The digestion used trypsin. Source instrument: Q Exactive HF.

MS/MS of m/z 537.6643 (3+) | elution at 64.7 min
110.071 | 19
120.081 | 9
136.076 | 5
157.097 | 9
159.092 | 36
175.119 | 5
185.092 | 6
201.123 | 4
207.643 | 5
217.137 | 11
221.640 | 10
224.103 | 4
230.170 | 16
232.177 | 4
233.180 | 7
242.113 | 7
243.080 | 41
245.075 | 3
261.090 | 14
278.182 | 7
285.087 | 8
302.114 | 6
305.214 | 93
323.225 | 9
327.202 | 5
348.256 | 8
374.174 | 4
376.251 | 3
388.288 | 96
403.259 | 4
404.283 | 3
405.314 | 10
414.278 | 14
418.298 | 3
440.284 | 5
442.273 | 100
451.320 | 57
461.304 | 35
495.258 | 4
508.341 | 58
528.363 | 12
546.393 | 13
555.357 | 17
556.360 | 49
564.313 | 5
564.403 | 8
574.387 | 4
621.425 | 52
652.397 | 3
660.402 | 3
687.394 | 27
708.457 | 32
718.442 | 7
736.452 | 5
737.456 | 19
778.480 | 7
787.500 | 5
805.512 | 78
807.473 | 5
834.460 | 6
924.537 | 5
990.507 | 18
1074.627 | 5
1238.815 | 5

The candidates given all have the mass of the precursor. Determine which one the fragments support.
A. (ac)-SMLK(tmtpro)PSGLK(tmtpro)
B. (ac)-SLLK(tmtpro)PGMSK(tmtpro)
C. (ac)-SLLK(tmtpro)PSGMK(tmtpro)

Choice A, (ac)-SMLK(tmtpro)PSGLK(tmtpro).

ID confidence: confident
Ions assigned: 451.320: y1, 564.403: y2, 621.425: y3, 708.457: y4, 805.512: y5, 403.259: y5^2+, 261.090: b2, 374.174: b3, 546.393: y2-18, 787.500: y5-18, 243.080: b2-18, 224.103: PSG-18 internal, 242.113: PSG internal, 305.214: tag ion